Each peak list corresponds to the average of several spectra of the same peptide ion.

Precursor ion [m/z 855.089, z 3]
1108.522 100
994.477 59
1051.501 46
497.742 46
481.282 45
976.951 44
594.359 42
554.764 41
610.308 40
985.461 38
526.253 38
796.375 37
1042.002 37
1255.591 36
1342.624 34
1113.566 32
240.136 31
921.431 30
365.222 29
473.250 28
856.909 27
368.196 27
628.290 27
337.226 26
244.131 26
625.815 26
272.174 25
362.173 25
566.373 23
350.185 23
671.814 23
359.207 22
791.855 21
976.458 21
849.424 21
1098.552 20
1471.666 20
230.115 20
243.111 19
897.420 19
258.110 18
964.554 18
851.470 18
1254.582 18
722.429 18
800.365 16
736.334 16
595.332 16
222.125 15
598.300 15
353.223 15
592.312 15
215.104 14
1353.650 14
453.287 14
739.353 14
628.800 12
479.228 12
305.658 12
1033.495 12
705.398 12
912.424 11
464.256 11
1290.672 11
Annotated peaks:
- 1108.522: y11+
- 994.477: y9+
- 1051.501: y10+
- 497.742: y9++
- 481.282: b4+
- 976.951: y18-NH3++
- 594.359: b5+
- 554.764: y11++
- 610.308: y5+
- 985.461: y18++
- 526.253: y10++
- 796.375: y7+
- 1042.002: y19++
- 1255.591: y12+
- 1342.624: y13+
- 240.136: b2+
- 921.431: y17++
- 473.250: y4+
- 856.909: y16++
- 368.196: b3+
- 272.174: y2+
- 566.373: a5+
- 350.185: b3-H2O+
- 671.814: y13++
- 359.207: y3+
- 791.855: y15-NH3++
- 976.458: y9-H2O+
- 849.424: parent-NH3+++
- 1098.552: y20++
- 1471.666: y14+
- 230.115: int. QE-CO
- 897.420: y8+
- 258.110: int. QE
- 964.554: b8+
- 851.470: b7+
- 722.429: b6+
- 800.365: y15++
- 736.334: y14++
- 222.125: b2-H2O+
- 453.287: a4+
- 739.353: y6+
- 305.658: y5++
- 1033.495: y10-H2O+
- 705.398: b6-NH3+
- 912.424: y17-H2O++
- 464.256: b4-NH3+
- 1290.672: b11-H2O+
Top candidate: Q[-17.0265]KQLLQELQESFGGPTGEHNSPR (prob. 99%)
Modifications: cyclisation to pyroglutamate on Q1
Formula: C110H171N33O38
Calculated mass: 2562.2463 Da
Backbone bonds with an ion: 20 of 22
Protein: Chaperone protein DnaJ (dnaJ, P08622)
Position in protein: 337-359
Residues whose order the peaks leave open: Q1-K2, P22-R23

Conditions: Sample organism: Escherichia coli. Fragmentation technique: HCD.